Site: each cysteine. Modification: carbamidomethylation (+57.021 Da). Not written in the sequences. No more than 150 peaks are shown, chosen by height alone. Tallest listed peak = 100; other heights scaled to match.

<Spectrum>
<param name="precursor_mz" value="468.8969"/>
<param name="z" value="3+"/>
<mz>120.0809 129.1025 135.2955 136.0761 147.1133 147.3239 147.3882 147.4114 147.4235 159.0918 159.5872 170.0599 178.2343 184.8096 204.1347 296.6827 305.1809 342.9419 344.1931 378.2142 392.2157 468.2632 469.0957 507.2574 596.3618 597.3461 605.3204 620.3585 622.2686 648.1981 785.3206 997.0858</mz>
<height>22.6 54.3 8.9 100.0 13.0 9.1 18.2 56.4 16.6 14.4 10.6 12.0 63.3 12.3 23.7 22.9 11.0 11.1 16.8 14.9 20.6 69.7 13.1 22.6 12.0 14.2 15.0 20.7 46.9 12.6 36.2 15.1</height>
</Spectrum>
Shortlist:
* ALHQGLYDDSTGK 99%
Calculated monoisotopic mass: 1403.6681 Da
Precursor error: +0.5 ppm
Explained intensity: 43%
Order taken from the database: A1-G5
Peak annotations: 136.0761 is imm Y | 129.1025 is y1-H2O | 622.2686 is y6 | 785.3206 is y7 | 204.1347 is y2 | 507.2574 is b5 | 620.3585 is b6 | 392.2157 is y4 | 147.1133 is y1 | 305.1809 is y3

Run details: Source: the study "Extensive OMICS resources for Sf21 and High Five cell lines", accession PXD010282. The study covers Spodoptera frugiperda and Trichoplusia ni. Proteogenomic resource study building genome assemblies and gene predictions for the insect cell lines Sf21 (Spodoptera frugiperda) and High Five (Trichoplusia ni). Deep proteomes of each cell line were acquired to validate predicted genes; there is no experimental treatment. Sample conditions: strain: High Five; material: cells; extract: tryptic peptides, high pH reversed-phase prefractionated; method: MaxQuant Andromeda peak list, HCD FTMS. Proteolytic enzyme: trypsin. Where isotope peaks gave a fragment's charge, it was converted to its singly charged m/z.